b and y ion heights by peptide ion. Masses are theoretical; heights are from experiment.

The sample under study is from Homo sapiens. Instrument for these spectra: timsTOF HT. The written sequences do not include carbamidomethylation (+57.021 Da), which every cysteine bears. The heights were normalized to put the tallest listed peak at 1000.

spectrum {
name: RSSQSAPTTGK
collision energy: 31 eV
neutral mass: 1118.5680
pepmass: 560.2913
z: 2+
# m/z, Relative intensity, label
305.182, 505, y3
459.231, 1000, b4
503.282, 500, y5
546.263, 563, b5
574.320, 205, y6
617.300, 495, b6
714.353, 237, b7
815.401, 326, b8
876.442, 395, y9
916.448, 368, b9
973.470, 621, b10
}

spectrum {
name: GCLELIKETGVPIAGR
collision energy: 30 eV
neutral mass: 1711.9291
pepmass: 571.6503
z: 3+
# m/z, Relative intensity, label
513.314, 640, y5
522.773, 737, b9^2+
551.284, 657, b10^2+
573.270, 634, b5
686.354, 1000, b6
1101.561, 229, b10
}

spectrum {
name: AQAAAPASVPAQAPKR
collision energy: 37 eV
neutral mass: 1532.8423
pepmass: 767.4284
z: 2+
# m/z, Relative intensity, label
342.177, 767, b4
413.214, 553, b5
510.267, 1000, b6
668.336, 347, b8
767.452, 580, y7
1121.643, 727, y11
1192.680, 667, y12
}

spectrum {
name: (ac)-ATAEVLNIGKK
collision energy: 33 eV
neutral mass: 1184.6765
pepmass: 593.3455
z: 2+
# m/z, Relative intensity, label
332.229, 813, y3
559.356, 382, y5
672.440, 610, y6
771.509, 1000, y7
900.551, 219, y8
971.588, 455, y9
1072.636, 317, y10
}